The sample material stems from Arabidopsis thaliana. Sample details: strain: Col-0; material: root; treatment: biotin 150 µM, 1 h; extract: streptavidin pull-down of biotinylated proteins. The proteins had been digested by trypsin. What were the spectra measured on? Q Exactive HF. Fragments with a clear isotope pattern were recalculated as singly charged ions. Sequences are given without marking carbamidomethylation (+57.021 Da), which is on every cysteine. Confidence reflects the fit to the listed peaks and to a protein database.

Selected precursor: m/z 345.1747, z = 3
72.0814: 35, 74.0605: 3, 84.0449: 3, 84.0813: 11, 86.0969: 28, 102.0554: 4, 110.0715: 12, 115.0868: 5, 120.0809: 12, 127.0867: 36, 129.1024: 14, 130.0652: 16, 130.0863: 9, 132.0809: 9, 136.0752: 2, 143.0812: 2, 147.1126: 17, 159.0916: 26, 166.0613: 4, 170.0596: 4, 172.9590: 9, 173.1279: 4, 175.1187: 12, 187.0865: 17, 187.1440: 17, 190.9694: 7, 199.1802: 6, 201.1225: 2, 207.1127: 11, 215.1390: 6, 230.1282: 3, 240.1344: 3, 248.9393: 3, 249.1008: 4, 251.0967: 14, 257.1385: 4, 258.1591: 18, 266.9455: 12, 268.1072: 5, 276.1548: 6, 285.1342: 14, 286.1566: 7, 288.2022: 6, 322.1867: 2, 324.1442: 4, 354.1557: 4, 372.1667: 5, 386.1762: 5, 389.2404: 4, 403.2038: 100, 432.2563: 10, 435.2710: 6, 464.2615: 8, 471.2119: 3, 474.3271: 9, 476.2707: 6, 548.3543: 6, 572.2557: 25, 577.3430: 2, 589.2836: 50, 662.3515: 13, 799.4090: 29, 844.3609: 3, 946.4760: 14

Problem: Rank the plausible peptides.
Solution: SFHWSLEK
Certainty: confident, 99%

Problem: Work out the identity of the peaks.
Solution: y6 799.41, immonium L/I 86.10, immonium W 159.09, y1 147.11, y7 946.48, y1-H2O 129.10, y5 662.35, immonium F 120.08, immonium H 110.07, immonium K-NH3 84.08, a2 207.11, y1-NH3 130.09, y4 476.27, y2 276.15, b3 372.17, y3 389.24, immonium E 102.06, b3-H2O 354.16, y4-NH3^2 230.13, y1^2 74.06, int FHW 471.21, immonium E-H2O 84.04